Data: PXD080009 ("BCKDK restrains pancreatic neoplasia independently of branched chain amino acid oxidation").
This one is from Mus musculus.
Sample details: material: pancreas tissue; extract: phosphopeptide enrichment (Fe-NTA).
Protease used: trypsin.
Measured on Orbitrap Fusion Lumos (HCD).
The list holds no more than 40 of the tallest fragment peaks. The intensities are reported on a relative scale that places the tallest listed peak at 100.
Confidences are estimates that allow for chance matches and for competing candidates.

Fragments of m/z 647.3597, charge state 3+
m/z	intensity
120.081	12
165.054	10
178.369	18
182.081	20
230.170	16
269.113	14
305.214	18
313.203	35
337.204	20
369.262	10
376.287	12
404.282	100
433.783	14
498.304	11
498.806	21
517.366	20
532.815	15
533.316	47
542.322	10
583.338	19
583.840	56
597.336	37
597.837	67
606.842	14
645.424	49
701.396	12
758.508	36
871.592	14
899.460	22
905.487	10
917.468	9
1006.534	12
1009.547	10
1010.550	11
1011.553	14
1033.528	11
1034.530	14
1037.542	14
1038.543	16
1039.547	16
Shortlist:
1. [TMTpro]-VLQLINDNTATALSY [very strong, 99%]
Modifications: a TMTpro tag on the N-terminus; Mass error: -0.7 ppm; Bonds covered: 7 of 14; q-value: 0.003; Protein: Hypoxia up-regulated protein 1 (Hyou1, Q9JKR6); Location: 199-213; Species: Mus musculus; Order taken from the database: N6-L13
Fragment assignments:
120.081	12	?
165.054	10	?
178.369	18	?
182.081	20	y(1)
230.170	16	?
269.113	14	y(2)
305.214	18	whole tag
313.203	35	?
337.204	20	?
369.262	10	?
376.287	12	a(1)
404.282	100	b(1)
433.783	14	?
498.304	11	?
498.806	21	?
517.366	20	b(2)
532.815	15	?
533.316	47	?
542.322	10	?
583.338	19	?
583.840	56	?
597.336	37	?
597.837	67	?
606.842	14	?
645.424	49	b(3)
701.396	12	?
758.508	36	b(4)
871.592	14	b(5)
899.460	22	?
905.487	10	?
917.468	9	?
1006.534	12	?
1009.547	10	?
1010.550	11	?
1011.553	14	?
1033.528	11	?
1034.530	14	?
1037.542	14	?
1038.543	16	?
1039.547	16	?